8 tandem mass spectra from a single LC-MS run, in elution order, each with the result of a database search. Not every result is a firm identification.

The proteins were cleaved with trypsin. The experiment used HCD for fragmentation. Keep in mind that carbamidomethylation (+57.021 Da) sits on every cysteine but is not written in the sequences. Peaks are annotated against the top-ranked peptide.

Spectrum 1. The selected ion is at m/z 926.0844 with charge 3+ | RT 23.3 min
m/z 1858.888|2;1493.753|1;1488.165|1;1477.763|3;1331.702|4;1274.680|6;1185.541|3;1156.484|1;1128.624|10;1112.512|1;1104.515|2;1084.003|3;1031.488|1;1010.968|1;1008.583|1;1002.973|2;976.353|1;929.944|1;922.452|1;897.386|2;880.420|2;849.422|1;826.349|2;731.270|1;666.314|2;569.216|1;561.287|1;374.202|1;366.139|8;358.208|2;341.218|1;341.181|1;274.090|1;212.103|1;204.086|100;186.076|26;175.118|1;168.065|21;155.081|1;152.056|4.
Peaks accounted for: oxonium HexNAc (204.086); oxonium HexNAc-H2O (186.076); oxonium HexNAc-2H2O (168.065); Y1 (1128.624); oxonium HexHexNAc (366.139); Y1+Fuc (1274.680); Y2 (1331.702); Y2+Fuc (1477.763); y3 (358.208); b3 (341.218); Y3 (1493.753); y3-NH3 (341.181); int. NP (212.103)
Possible peptides: {"LLNINPN(HexNAc6Hex3Fuc1)K": 0.90}
Error: -0.2 ppm
Matched intensity: 81%
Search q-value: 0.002

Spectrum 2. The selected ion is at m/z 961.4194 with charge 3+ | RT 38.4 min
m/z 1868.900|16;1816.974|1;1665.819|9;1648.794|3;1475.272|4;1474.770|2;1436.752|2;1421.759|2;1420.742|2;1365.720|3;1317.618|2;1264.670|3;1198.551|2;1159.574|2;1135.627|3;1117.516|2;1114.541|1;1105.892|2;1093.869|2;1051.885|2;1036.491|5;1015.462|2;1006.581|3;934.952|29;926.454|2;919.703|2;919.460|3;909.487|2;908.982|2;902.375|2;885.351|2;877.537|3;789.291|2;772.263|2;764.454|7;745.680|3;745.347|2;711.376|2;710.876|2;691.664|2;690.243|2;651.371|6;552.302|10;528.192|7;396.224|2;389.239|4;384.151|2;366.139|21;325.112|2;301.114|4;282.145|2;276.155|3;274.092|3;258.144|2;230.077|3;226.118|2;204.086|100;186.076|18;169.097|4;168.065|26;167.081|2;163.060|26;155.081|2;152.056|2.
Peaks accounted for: oxonium HexNAc (204.086); Y1²⁺ (934.952); oxonium HexNAc-2H2O (168.065); oxonium HexHexNAc (366.139); oxonium HexNAc-H2O (186.076); Y1 (1868.900); y4 (552.302); Y0 (1665.819); y6 (764.454); oxonium Hex2HexNAc (528.192); y5 (651.371); Y2²⁺ (1036.491); y3 (389.239); b3 (301.114); y2 (276.155); y10 (1264.670); y11 (1365.720); y9 (1135.627); y7 (877.537); Y3³⁺ 13C (745.680); b2 (230.077); y8 (1006.581); Y3²⁺ (1117.516); Y3³⁺ (745.347); b4-H2O (384.151); b7 (789.291); b7-NH3 (772.263); b9 (1015.462); b8 (902.375); y12 (1436.752); b8-NH3 (885.351); y2-H2O (258.144); Y4²⁺ (1198.551)
Possible peptides: {"DN(HexNAc2Hex5)ATEEEILVYLEK": 0.90}
Error: -0.3 ppm
Matched intensity: 77%
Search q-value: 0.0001

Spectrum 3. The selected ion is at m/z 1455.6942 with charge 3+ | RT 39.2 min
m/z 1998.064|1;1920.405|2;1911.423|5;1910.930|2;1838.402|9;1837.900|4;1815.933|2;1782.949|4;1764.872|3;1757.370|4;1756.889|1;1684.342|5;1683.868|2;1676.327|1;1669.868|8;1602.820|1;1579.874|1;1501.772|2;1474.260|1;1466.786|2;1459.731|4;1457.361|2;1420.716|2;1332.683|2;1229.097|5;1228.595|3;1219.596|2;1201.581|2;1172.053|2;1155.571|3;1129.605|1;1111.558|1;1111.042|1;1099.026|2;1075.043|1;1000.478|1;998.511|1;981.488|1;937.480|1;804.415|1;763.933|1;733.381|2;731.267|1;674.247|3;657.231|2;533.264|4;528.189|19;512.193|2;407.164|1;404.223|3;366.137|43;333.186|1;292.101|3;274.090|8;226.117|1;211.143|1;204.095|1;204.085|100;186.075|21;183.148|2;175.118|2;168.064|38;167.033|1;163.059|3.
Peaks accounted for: no ion series assigned
Possible peptides: none found

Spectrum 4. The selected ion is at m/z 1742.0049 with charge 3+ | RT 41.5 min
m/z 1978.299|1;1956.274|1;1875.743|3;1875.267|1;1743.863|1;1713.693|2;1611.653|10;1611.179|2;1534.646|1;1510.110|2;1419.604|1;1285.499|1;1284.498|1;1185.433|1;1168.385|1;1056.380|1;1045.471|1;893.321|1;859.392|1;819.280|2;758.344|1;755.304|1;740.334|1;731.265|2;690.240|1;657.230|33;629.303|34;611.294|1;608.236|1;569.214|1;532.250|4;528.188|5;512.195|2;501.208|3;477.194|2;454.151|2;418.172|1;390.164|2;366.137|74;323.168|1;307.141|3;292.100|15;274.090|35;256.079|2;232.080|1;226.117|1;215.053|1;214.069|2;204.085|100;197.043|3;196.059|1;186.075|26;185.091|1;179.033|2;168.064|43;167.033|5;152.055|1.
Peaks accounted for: no ion series assigned
Possible peptides: not identified

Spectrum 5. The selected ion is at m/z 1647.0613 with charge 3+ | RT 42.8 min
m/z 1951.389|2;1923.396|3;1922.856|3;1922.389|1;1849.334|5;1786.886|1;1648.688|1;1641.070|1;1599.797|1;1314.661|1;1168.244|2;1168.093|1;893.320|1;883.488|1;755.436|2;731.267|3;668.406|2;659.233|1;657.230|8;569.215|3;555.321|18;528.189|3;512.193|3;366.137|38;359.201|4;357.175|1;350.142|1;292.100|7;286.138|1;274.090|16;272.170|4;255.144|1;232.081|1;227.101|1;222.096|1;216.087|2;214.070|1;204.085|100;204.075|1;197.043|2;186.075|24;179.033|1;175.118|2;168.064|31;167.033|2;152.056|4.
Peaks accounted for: oxonium HexNAc (204.085); oxonium HexHexNAc (366.137); oxonium HexNAc-2H2O (168.064); oxonium HexNAc-H2O (186.075); y5 (555.321); Y1²⁺ (1849.334); y3 (359.201); y2 (272.170); oxonium HexHexNAcFuc (512.193); oxonium Hex2HexNAc (528.189); y6 (668.406); y7 (755.436); y1 (175.118); b3 (286.138); b4 (357.175); y8 (883.488); int. EP (227.101); Y1+Fuc²⁺ (1922.389); y2-NH3 (255.144)
Possible peptides: {"DAVAFTCEPETQDATYLWWVNNQSLPVSPR plus an N-glycan near 1445 Da; its composition is open": 0.90}

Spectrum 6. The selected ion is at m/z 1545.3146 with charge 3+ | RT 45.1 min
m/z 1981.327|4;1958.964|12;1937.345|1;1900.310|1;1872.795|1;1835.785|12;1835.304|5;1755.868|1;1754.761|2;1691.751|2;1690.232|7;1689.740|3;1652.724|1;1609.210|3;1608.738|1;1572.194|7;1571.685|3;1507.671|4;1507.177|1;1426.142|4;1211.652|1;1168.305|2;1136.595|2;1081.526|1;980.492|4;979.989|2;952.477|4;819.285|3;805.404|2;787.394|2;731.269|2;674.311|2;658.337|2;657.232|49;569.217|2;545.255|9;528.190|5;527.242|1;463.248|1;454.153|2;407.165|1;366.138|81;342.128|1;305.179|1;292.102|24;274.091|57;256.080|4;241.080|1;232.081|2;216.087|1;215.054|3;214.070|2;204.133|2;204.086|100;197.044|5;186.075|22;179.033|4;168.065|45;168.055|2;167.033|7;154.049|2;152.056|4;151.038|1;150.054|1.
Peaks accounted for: oxonium HexNAc (204.086); oxonium HexHexNAc (366.138); oxonium NeuAc-H2O (274.091); oxonium HexHexNAcNeuAc (657.232); oxonium HexNAc-2H2O (168.065); oxonium NeuAc (292.102); oxonium HexNAc-H2O (186.075); Y1 (1958.964); y5 (545.255); oxonium Hex2HexNAc (528.190); y8 (952.477); y6 (658.337); y10 (1136.595); y7 (805.404); Y1²⁺ (979.989); y2 (204.133); b7-NH3 (674.311); b8-NH3 (787.394); Y0 (1755.868); b10-NH3 (1081.526); int. PDE (342.128); b11 (1211.652); y5-H2O (527.242)
Possible peptides: {"YLGN(HexNAc5Hex7Fuc1NeuAc2)ATAIFFLPDEGK": 0.90}
Error: +4.0 ppm
Matched intensity: 77%
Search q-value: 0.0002

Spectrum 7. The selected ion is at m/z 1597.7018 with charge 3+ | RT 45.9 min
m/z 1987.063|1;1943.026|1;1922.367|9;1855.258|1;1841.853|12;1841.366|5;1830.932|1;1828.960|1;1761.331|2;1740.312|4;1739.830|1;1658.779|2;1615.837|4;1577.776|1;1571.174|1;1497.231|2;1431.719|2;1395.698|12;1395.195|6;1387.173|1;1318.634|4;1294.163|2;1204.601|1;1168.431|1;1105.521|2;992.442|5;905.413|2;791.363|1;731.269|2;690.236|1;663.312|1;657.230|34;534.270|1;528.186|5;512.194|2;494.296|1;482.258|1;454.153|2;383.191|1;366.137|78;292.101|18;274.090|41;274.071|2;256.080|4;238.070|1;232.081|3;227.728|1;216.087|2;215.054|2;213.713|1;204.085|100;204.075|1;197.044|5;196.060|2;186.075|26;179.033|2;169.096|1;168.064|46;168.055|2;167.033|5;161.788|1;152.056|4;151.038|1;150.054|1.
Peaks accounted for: oxonium HexNAc (204.085); oxonium HexHexNAc (366.137); oxonium HexNAc-2H2O (168.064); oxonium NeuAc-H2O (274.090); oxonium HexHexNAcNeuAc (657.230); oxonium HexNAc-H2O (186.075); oxonium NeuAc (292.101); Y1²⁺ 13C (1395.698); Y1²⁺ (1395.195); oxonium Hex2HexNAc (528.186); y8 (992.442); y14 (1615.837); y11 (1318.634); y12 (1431.719); y9 (1105.521); Y4²⁺ (1658.779); y7 (905.413); y4 (534.270); Y5²⁺ (1739.830); y5 (663.312); Y3²⁺ (1577.776); y10 (1204.601); y16 (1828.960); y6 (791.363)
Possible peptides: {"GTGNDTVLNVALLNVISNQECNIK carrying about 2205 Da of N-glycan of unsettled composition": 0.90}

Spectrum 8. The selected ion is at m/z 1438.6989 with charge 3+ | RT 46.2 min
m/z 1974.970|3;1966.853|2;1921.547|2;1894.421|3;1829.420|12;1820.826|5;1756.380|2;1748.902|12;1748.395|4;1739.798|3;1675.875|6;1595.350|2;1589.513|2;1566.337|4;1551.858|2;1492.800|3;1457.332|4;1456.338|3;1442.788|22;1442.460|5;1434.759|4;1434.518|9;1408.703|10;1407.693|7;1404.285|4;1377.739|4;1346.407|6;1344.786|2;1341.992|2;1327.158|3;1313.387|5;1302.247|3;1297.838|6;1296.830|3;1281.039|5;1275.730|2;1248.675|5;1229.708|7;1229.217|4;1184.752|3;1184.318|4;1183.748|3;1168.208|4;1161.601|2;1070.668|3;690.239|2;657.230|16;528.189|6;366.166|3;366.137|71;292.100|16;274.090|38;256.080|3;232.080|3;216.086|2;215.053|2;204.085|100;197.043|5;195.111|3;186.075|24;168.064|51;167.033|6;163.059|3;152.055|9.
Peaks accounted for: no ion series assigned
Possible peptides: unknown